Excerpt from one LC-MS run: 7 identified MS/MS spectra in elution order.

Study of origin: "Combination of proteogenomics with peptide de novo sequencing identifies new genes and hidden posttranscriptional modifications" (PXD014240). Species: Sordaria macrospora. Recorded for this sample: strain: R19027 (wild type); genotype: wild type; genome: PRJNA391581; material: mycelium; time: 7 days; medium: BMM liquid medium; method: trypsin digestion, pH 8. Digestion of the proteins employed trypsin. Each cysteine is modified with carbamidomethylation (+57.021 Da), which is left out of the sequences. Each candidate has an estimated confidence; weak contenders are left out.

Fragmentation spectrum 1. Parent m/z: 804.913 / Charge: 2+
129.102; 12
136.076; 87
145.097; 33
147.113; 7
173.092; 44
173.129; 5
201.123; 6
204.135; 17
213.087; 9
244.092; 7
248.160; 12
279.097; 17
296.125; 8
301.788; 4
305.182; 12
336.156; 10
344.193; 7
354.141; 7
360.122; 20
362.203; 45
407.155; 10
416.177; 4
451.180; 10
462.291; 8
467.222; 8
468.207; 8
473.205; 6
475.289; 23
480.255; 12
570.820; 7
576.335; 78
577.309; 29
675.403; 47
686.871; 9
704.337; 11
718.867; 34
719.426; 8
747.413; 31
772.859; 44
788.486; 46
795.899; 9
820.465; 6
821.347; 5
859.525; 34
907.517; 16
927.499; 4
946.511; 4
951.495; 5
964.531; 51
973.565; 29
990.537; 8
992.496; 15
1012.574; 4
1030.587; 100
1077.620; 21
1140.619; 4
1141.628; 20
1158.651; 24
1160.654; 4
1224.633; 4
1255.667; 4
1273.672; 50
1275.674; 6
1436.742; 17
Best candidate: TAYDQGNALVTLGTGK
Chance of being right: 99%
Backbone bonds with an ion: 14 of 15 | Stretches of unproven order: T1-A2
Fragment matches:
129.102; 12 (y1-H2O)
136.076; 87 (Y immonium)
145.097; 33 (a2)
147.113; 7 (y1)
173.092; 44 (b2)
173.129; 5 (VT-CO internal)
201.123; 6 (VT internal)
204.135; 17 (y2)
213.087; 9 (?)
244.092; 7 (DQ internal)
248.160; 12 (?)
279.097; 17 (YD internal)
296.125; 8 (?)
301.788; 4 (?)
305.182; 12 (y3)
336.156; 10 (b3)
344.193; 7 (y4-H2O)
354.141; 7 (?)
360.122; 20 (?)
362.203; 45 (y4)
407.155; 10 (YDQ internal)
416.177; 4 (?)
451.180; 10 (b4)
462.291; 8 (?)
467.222; 8 (?)
468.207; 8 (?)
473.205; 6 (?)
475.289; 23 (y5)
480.255; 12 (?)
570.820; 7 (y12-H2O++)
576.335; 78 (y6)
577.309; 29 (?)
675.403; 47 (y7)
686.871; 9 (?)
704.337; 11 (?)
718.867; 34 (y14++)
719.426; 8 (?)
747.413; 31 (?)
772.859; 44 (?)
788.486; 46 (y8)
795.899; 9 (precursor-H2O++)
820.465; 6 (?)
821.347; 5 (b8)
859.525; 34 (y9)
907.517; 16 (?)
927.499; 4 (?)
946.511; 4 (?)
951.495; 5 (?)
964.531; 51 (?)
973.565; 29 (y10)
990.537; 8 (?)
992.496; 15 (?)
1012.574; 4 (y11-H2O)
1030.587; 100 (y11)
1077.620; 21 (?)
1140.619; 4 (?)
1141.628; 20 (y12-NH3)
1158.651; 24 (y12)
1160.654; 4 (?)
1224.633; 4 (?)
1255.667; 4 (y13-H2O)
1273.672; 50 (y13)
1275.674; 6 (?)
1436.742; 17 (y14)

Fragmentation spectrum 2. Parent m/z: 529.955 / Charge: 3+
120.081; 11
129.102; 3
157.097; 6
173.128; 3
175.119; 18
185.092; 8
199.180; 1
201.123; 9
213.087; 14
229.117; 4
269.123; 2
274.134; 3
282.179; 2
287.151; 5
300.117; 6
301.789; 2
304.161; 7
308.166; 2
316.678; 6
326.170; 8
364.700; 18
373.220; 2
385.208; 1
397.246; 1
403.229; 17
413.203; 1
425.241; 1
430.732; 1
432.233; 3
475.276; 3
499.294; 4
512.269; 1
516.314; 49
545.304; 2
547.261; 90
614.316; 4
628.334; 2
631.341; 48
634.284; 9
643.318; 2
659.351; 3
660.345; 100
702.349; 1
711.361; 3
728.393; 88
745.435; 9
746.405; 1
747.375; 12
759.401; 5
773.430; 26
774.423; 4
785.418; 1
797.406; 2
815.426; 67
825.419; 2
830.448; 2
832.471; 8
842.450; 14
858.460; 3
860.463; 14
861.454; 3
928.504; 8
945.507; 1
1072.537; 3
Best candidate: FRQDIISPDLVER
Chance of being right: 99%
Backbone bonds with an ion: 10 of 12 | Stretches of unproven order: F1-Q3
Fragment matches:
120.081; 11 (F immonium)
129.102; 3 (?)
157.097; 6 (SP-CO internal)
173.128; 3 (IS-CO internal)
175.119; 18 (y1)
185.092; 8 (SP internal)
199.180; 1 (?)
201.123; 9 (IS internal)
213.087; 14 (PD internal)
229.117; 4 (DI internal)
269.123; 2 (?)
274.134; 3 (b4++)
282.179; 2 (?)
287.151; 5 (b2-NH3)
300.117; 6 (SPD internal)
301.789; 2 (?)
304.161; 7 (y2)
308.166; 2 (?)
316.678; 6 (?)
326.170; 8 (PDL internal)
364.700; 18 (y6++)
373.220; 2 (?)
385.208; 1 (?)
397.246; 1 (?)
403.229; 17 (y3)
413.203; 1 (ISPD internal)
425.241; 1 (PDLV internal)
430.732; 1 (b7++)
432.233; 3 (b3)
475.276; 3 (?)
499.294; 4 (?)
512.269; 1 (?)
516.314; 49 (y4)
545.304; 2 (?)
547.261; 90 (b4)
614.316; 4 (y5-NH3)
628.334; 2 (?)
631.341; 48 (y5)
634.284; 9 (?)
643.318; 2 (b5-NH3)
659.351; 3 (?)
660.345; 100 (b5)
702.349; 1 (?)
711.361; 3 (y6-NH3)
728.393; 88 (y6)
745.435; 9 (a6)
746.405; 1 (?)
747.375; 12 (?)
759.401; 5 (?)
773.430; 26 (b6)
774.423; 4 (?)
785.418; 1 (?)
797.406; 2 (?)
815.426; 67 (y7)
825.419; 2 (?)
830.448; 2 (?)
832.471; 8 (a7)
842.450; 14 (b7-H2O)
858.460; 3 (?)
860.463; 14 (b7)
861.454; 3 (?)
928.504; 8 (y8)
945.507; 1 (?)
1072.537; 3 (b9)

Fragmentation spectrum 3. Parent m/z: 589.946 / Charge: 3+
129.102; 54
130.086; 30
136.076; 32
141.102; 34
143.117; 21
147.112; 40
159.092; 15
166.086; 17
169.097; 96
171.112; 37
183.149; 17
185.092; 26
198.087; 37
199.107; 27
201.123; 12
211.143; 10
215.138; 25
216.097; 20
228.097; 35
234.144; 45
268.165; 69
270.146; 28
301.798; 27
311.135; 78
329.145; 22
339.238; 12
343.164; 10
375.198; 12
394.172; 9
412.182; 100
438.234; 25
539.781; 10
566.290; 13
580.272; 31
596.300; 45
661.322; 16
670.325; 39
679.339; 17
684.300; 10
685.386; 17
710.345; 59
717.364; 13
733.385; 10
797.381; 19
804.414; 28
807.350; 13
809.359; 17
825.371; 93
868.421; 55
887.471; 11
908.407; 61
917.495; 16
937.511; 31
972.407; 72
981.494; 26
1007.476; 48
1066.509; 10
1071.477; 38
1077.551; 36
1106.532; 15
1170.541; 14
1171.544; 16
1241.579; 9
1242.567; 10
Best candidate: [+42.0106]-ANTTPAVVM[+15.9949]DNGTGFSK
Chance of being right: 99%
Backbone bonds with an ion: 13 of 16 | Stretches of unproven order: A1-N2, T4-P5, G14-F15
Fragment matches:
129.102; 54 (y1-H2O)
130.086; 30 (y1-NH3)
136.076; 32 (?)
141.102; 34 (PA-CO internal)
143.117; 21 (AV-CO internal)
147.112; 40 (y1)
159.092; 15 (?)
166.086; 17 (?)
169.097; 96 (PA internal)
171.112; 37 (AV internal)
183.149; 17 (?)
185.092; 26 (?)
198.087; 37 (NT-H2O internal)
199.107; 27 (TP internal)
201.123; 12 (?)
211.143; 10 (?)
215.138; 25 (?)
216.097; 20 (NT internal)
228.097; 35 (b2)
234.144; 45 (y2)
268.165; 69 (PAV internal)
270.146; 28 (y5++)
301.798; 27 (?)
311.135; 78 (b3-H2O)
329.145; 22 (b3)
339.238; 12 (?)
343.164; 10 (?)
375.198; 12 (?)
394.172; 9 (?)
412.182; 100 (b4-H2O)
438.234; 25 (y4)
539.781; 10 (?)
566.290; 13 (?)
580.272; 31 (b6-H2O)
596.300; 45 (y6)
661.322; 16 (?)
670.325; 39 (?)
679.339; 17 (b7-H2O)
684.300; 10 (?)
685.386; 17 (?)
710.345; 59 (y7)
717.364; 13 (?)
733.385; 10 (?)
797.381; 19 (?)
804.414; 28 (?)
807.350; 13 (?)
809.359; 17 (?)
825.371; 93 (y8)
868.421; 55 (?)
887.471; 11 (?)
908.407; 61 (y9-CH4SO)
917.495; 16 (?)
937.511; 31 (?)
972.407; 72 (y9)
981.494; 26 (?)
1007.476; 48 (y10-CH4SO)
1066.509; 10 (?)
1071.477; 38 (y10)
1077.551; 36 (?)
1106.532; 15 (?)
1170.541; 14 (y11)
1171.544; 16 (y11 M+1)
1241.579; 9 (y12)
1242.567; 10 (?)

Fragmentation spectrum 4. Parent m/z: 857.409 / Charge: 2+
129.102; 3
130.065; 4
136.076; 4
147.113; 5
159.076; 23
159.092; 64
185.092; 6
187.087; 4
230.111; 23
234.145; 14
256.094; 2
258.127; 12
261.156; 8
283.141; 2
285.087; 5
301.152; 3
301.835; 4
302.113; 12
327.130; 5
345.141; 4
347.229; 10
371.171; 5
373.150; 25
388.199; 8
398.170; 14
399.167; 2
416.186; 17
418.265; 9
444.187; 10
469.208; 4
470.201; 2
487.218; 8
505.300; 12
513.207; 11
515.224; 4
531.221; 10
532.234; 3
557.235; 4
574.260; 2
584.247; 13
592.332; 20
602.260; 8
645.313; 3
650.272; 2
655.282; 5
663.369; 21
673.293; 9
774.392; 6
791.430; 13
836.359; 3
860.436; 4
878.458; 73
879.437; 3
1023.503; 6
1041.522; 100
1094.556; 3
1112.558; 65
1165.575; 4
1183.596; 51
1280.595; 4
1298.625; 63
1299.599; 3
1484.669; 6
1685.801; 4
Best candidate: RMQDAAAAQQNNGPNK
Chance of being right: 90%
Backbone bonds with an ion: 7 of 15 | Stretches of unproven order: R1-Q3, A7-N12, G13-P14
Fragment matches:
129.102; 3 (y1-H2O)
130.065; 4 (?)
136.076; 4 (?)
147.113; 5 (y1)
159.076; 23 (?)
159.092; 64 (?)
185.092; 6 (?)
187.087; 4 (?)
230.111; 23 (?)
234.145; 14 (?)
256.094; 2 (?)
258.127; 12 (?)
261.156; 8 (y2)
283.141; 2 (?)
285.087; 5 (?)
301.152; 3 (?)
301.835; 4 (?)
302.113; 12 (?)
327.130; 5 (?)
345.141; 4 (?)
347.229; 10 (?)
371.171; 5 (QQN internal)
373.150; 25 (?)
388.199; 8 (?)
398.170; 14 (?)
399.167; 2 (?)
416.186; 17 (?)
418.265; 9 (?)
444.187; 10 (?)
469.208; 4 (?)
470.201; 2 (?)
487.218; 8 (?)
505.300; 12 (?)
513.207; 11 (?)
515.224; 4 (?)
531.221; 10 (?)
532.234; 3 (?)
557.235; 4 (?)
574.260; 2 (?)
584.247; 13 (?)
592.332; 20 (?)
602.260; 8 (?)
645.313; 3 (?)
650.272; 2 (?)
655.282; 5 (?)
663.369; 21 (?)
673.293; 9 (?)
774.392; 6 (?)
791.430; 13 (?)
836.359; 3 (?)
860.436; 4 (?)
878.458; 73 (?)
879.437; 3 (?)
1023.503; 6 (?)
1041.522; 100 (y10)
1094.556; 3 (?)
1112.558; 65 (y11)
1165.575; 4 (?)
1183.596; 51 (y12)
1280.595; 4 (?)
1298.625; 63 (y13)
1299.599; 3 (b12)
1484.669; 6 (?)
1685.801; 4 (?)

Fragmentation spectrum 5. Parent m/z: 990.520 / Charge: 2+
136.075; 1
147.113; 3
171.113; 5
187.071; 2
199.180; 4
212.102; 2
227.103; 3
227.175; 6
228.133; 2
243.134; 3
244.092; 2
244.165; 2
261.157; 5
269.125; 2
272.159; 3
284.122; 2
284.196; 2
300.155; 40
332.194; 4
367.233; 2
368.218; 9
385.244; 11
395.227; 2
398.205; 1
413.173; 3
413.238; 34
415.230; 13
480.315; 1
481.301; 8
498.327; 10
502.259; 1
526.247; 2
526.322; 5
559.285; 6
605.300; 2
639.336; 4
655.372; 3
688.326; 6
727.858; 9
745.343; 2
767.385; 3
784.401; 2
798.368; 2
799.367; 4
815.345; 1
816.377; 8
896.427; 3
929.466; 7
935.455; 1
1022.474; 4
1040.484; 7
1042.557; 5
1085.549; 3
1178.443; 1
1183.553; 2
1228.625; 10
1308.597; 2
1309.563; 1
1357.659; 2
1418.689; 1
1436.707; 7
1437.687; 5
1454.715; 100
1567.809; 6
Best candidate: IGELLPEGELLQEGSPGNK
Chance of being right: 99%
Backbone bonds with an ion: 15 of 18 | Stretches of unproven order: I1-G2, G8-E9, P16-G17
Fragment matches:
136.075; 1 (?)
147.113; 3 (y1)
171.113; 5 (b2)
187.071; 2 (GE internal)
199.180; 4 (LL-CO internal)
212.102; 2 (?)
227.103; 3 (PE internal)
227.175; 6 (LL internal)
228.133; 2 (?)
243.134; 3 (EL internal)
244.092; 2 (?)
244.165; 2 (?)
261.157; 5 (y2)
269.125; 2 (PGN internal)
272.159; 3 (a3)
284.122; 2 (PEG internal)
284.196; 2 (?)
300.155; 40 (b3)
332.194; 4 (?)
367.233; 2 (?)
368.218; 9 (?)
385.244; 11 (a4)
395.227; 2 (b4-H2O)
398.205; 1 (y4-NH3)
413.173; 3 (?)
413.238; 34 (b4)
415.230; 13 (y4)
480.315; 1 (?)
481.301; 8 (?)
498.327; 10 (a5)
502.259; 1 (y5)
526.247; 2 (PEGEL internal)
526.322; 5 (b5)
559.285; 6 (y6)
605.300; 2 (?)
639.336; 4 (PEGELL internal)
655.372; 3 (?)
688.326; 6 (y7)
727.858; 9 (y14++)
745.343; 2 (?)
767.385; 3 (?)
784.401; 2 (y15++)
798.368; 2 (y8-H2O)
799.367; 4 (y8-NH3)
815.345; 1 (?)
816.377; 8 (y8)
896.427; 3 (?)
929.466; 7 (y9)
935.455; 1 (?)
1022.474; 4 (?)
1040.484; 7 (?)
1042.557; 5 (y10)
1085.549; 3 (?)
1178.443; 1 (?)
1183.553; 2 (?)
1228.625; 10 (y12)
1308.597; 2 (?)
1309.563; 1 (?)
1357.659; 2 (y13)
1418.689; 1 (?)
1436.707; 7 (y14-H2O)
1437.687; 5 (y14-NH3)
1454.715; 100 (y14)
1567.809; 6 (y15)

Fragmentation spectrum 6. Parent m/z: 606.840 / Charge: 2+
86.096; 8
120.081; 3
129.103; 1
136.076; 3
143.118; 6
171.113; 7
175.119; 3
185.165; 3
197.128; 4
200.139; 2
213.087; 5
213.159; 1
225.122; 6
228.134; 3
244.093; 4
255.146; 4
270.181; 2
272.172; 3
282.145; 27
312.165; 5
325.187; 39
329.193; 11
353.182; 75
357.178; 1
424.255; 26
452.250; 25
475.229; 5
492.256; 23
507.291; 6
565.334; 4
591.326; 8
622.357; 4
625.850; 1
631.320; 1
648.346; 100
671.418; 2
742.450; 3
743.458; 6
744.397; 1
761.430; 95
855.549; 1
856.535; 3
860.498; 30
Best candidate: [-17.0265]-QIGAVLGVYGPR
Chance of being right: 99%
Backbone bonds with an ion: 10 of 11 | Stretches of unproven order: Q1-I2
Fragment matches:
86.096; 8 (L/I immonium)
120.081; 3 (?)
129.103; 1 (?)
136.076; 3 (Y immonium)
143.118; 6 (IG-CO internal)
171.113; 7 (IG internal)
175.119; 3 (y1)
185.165; 3 (VL-CO internal)
197.128; 4 (a2)
200.139; 2 (?)
213.087; 5 (?)
213.159; 1 (VL internal)
225.122; 6 (b2)
228.134; 3 (GAV internal)
244.093; 4 (?)
255.146; 4 (y2-NH3)
270.181; 2 (VLG internal)
272.172; 3 (y2)
282.145; 27 (b3)
312.165; 5 (y3-NH3)
325.187; 39 (a4)
329.193; 11 (y3)
353.182; 75 (b4)
357.178; 1 (?)
424.255; 26 (a5)
452.250; 25 (b5)
475.229; 5 (y4-NH3)
492.256; 23 (y4)
507.291; 6 (?)
565.334; 4 (b6)
591.326; 8 (y5)
622.357; 4 (b7)
625.850; 1 (?)
631.320; 1 (y6-NH3)
648.346; 100 (y6)
671.418; 2 (?)
742.450; 3 (?)
743.458; 6 (?)
744.397; 1 (y7-NH3)
761.430; 95 (y7)
855.549; 1 (?)
856.535; 3 (?)
860.498; 30 (y8)

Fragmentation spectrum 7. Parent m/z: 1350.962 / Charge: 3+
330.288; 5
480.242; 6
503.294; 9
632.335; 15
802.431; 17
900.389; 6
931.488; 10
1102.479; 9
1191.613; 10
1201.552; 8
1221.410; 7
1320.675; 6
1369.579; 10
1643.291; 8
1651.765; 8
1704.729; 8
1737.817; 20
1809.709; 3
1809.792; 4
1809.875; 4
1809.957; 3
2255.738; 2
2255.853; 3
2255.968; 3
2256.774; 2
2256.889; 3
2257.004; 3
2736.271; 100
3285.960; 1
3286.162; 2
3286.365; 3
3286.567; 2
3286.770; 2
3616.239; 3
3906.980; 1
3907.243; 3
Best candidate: ELAENCTVNAVNPGPVEGPMYASNSEEFLEGIEGWIK
Chance of being right: 90%
Backbone bonds with an ion: 11 of 36 | Stretches of unproven order: E1-A10, P13-E17, G18-A22, S23-E26, F28-L29, G31-I32, G34-K37
Fragment matches:
330.288; 5 (?)
480.242; 6 (PGPVE internal)
503.294; 9 (y4)
632.335; 15 (y5)
802.431; 17 (y7)
900.389; 6 (?)
931.488; 10 (y8)
1102.479; 9 (b10)
1191.613; 10 (y10)
1201.552; 8 (b11)
1221.410; 7 (?)
1320.675; 6 (y11)
1369.579; 10 (?)
1643.291; 8 (?)
1651.765; 8 (?)
1704.729; 8 (?)
1737.817; 20 (y15)
1809.709; 3 (?)
1809.792; 4 (?)
1809.875; 4 (?)
1809.957; 3 (?)
2255.738; 2 (?)
2255.853; 3 (?)
2255.968; 3 (?)
2256.774; 2 (?)
2256.889; 3 (?)
2257.004; 3 (y20)
2736.271; 100 (y25)
3285.960; 1 (?)
3286.162; 2 (?)
3286.365; 3 (?)
3286.567; 2 (?)
3286.770; 2 (?)
3616.239; 3 (?)
3906.980; 1 (?)
3907.243; 3 (?)